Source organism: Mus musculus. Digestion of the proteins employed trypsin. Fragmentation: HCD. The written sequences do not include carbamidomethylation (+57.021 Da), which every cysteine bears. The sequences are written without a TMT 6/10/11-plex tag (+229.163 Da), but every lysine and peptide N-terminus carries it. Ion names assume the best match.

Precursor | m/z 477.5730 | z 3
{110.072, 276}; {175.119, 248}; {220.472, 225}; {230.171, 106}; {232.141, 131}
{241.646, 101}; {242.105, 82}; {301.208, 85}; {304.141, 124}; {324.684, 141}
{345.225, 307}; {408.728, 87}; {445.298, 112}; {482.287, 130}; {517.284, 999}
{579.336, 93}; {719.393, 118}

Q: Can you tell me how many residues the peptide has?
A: A total of 11 residues.

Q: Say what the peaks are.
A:
110.072  imm(H)
175.119  y1
230.171  tag ion
232.141  y2
241.646  y4(2+)
301.208  b1
324.684  y6-H3PO4(2+)
345.225  y3
408.728  y8-H3PO4(2+)
482.287  y4
517.284  b3
579.336  y5
719.393  y7-H3PO4

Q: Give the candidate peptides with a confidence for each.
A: ATDPAS(+79.97)PHIGR, 99%

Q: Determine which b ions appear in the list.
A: b1 and b3.

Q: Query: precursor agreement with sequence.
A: Calculation gives m/z 477.5712, hence an error of +3.8 ppm.

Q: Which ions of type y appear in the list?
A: y1, y2, y3, y4 and y5.